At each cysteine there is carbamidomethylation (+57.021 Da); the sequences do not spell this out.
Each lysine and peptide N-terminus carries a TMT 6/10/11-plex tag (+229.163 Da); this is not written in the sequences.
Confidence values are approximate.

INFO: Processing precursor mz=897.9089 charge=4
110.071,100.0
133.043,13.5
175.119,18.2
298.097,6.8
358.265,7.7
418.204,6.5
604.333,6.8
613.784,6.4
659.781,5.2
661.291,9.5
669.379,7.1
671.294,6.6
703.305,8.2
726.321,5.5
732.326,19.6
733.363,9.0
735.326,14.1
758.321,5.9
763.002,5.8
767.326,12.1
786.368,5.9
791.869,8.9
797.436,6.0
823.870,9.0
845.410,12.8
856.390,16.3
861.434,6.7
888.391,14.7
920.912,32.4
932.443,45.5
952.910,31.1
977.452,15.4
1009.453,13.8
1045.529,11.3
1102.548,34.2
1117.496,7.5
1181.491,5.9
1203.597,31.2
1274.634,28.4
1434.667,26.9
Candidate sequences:
* M(+15.99)VQEQCCHSQLEELHCATGISLANEQDR: firm
Modifications: oxidation on M1; Formula: C141[13C]4H235N44[15N]O53S4; Calculated monoisotopic mass: 3587.6064 Da; Mass error: +0.0 ppm; Explained intensity: 79%; Bond coverage: 20 of 27; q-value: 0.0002; Residues whose order the peaks leave open: M1-Q3, E4-Q5, S9-Q10, N24-E25, Q26-D27
Fragment annotation: y1 at 175.12; y3 at 418.20; y5 at 661.29; y6 at 732.33; y7 at 845.41; y8 at 932.44; y9 at 1045.53; y10 at 1102.55; y11 at 1203.60; y12 at 1274.63; y13 at 1434.67; y14^2 at 786.37; b3 at 604.33; b5 at 861.43; b7 at 1181.49; b8^2 at 659.78; b10^2 at 767.33; b11^2 at 823.87; b12^2 at 888.39; b13^2 at 952.91; b14^2 at 1009.45; b4-64 at 669.38; b5-64 at 797.44; b7-64 at 1117.50; b10-18^2 at 758.32; int(CH) at 298.10; H immonium at 110.07; C(cam) immonium at 133.04

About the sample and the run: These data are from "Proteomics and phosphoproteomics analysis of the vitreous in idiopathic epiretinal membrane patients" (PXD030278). In terms of species, the sample is from Homo sapiens. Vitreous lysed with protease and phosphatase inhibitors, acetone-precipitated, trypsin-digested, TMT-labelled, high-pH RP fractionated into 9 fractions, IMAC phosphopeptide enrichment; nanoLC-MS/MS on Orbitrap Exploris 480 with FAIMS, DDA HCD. Sample conditions: material: vitreous humor. The protein sample was treated with trypsin for digestion. Tandem mass spectra were obtained on Orbitrap Exploris 480 by means of HCD fragmentation.